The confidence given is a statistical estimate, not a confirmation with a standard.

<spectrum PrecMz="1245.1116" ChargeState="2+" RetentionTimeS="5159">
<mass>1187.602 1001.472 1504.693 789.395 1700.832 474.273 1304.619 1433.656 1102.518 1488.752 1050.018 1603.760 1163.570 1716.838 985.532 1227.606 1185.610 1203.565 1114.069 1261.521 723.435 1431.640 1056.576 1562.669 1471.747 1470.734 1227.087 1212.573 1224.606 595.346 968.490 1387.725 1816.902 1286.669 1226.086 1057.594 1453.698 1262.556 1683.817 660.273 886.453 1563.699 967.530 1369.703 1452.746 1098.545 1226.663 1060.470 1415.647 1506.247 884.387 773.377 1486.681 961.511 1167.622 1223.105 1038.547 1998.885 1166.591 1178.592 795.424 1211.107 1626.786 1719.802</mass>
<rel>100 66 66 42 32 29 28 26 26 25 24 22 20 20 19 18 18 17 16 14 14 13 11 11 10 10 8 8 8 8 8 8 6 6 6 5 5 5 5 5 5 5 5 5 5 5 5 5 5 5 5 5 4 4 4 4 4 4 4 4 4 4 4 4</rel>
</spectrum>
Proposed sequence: DFKPGEVLVAETTTPDWEPVMK (0.99)
PTMs: none
Precursor error: -4.4 ppm
Matched intensity: 73%
Cleavages seen: 13 of 21
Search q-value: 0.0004
Measured neutral mass: 2488.209 Da
Fragment ions: 1187.60 y21++, 1001.47 y8+, 1504.69 y13+, 789.40 y6+, 1700.83 b16+, 474.27 y4+, 1304.62 y11+, 1433.66 y12+, 1102.52 y9+, 1488.75 b14+, 1050.02 y19++, 1603.76 y14+, 1716.84 y15+, 985.53 b9+, 1185.61 b11+, 1203.57 y10+, 1114.07 y20++, 1056.58 b10+, 1471.75 b14-H2O+ M+1, 1470.73 b14-H2O+, 595.35 int(PGEVLV), 1286.67 b12+, 1683.82 b16-NH3+, 967.53 b9-H2O+, 1369.70 b13-H2O+, 1415.65 y12-H2O+, 773.38 b7+, 1486.68 y13-H2O+, 1178.59 y21-H2O++

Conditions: Protein digestion was performed with trypsin. Instrument and fragmentation method: LTQ Orbitrap Velos, CID.